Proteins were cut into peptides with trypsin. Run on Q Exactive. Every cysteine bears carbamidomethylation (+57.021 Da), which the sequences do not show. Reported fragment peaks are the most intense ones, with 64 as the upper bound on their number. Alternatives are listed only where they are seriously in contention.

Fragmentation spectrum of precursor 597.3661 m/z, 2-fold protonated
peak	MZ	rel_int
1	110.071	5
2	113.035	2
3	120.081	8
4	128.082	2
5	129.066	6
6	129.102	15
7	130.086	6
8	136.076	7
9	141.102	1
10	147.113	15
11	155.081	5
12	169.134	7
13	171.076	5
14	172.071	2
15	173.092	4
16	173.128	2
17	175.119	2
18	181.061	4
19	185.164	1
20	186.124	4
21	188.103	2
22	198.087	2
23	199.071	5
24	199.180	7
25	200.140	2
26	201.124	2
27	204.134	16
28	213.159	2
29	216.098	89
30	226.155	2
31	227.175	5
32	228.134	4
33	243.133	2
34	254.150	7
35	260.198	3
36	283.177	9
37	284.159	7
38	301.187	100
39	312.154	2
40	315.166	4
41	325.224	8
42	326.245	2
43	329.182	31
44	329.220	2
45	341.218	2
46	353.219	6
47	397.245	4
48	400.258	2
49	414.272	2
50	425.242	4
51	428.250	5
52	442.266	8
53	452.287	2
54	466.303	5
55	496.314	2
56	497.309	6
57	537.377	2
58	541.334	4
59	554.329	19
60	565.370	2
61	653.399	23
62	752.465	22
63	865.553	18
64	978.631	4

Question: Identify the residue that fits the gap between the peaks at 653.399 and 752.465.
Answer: The spacing comes out at 99.066. That corresponds to valine (V), residue mass 99.068.

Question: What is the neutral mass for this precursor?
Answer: Computed: 1192.718 Da. Method: (m/z − 1.00728) × 2.

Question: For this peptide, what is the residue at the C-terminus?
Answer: Lysine, symbol K.

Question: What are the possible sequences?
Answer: TNILVVGPVPGK
Confidence: high, 99%

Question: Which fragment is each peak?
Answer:
- y3, 301.187
- b2, 216.098
- b3, 329.182
- y7, 653.399
- y8, 752.465
- y6, 554.329
- y9, 865.553
- y2, 204.134
- y1-H2O, 129.102
- y1, 147.113
- y3-H2O, 283.177
- b4, 442.266
- y3-NH3, 284.159
- int IL-CO, 199.180
- int VGP, 254.150
- int VVGP, 353.219
- y5, 497.309
- y1-NH3, 130.086
- int IL, 227.175
- b2-NH3, 199.071
- int GP, 155.081
- y10, 978.631
- b5, 541.334
- int NI, 228.134
- y2-H2O, 186.124
- b4-NH3, 425.242
- b3-NH3, 312.154
- int LV, 213.159
- a2, 188.103
- int NI-CO, 200.140
- b2-H2O, 198.087
- a4, 414.272
- int NIL, 341.218
- y4, 400.258
- int ILV, 326.245
- int LV-CO, 185.164

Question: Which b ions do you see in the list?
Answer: b2, b3, b4 and b5.

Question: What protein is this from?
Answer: Cytochrome f (petA, Q2MI87), residues 145 to 156.

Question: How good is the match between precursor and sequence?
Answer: The theoretical m/z is 597.3663, which gives an error of -0.3 ppm.

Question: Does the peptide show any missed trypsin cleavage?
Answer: There are none.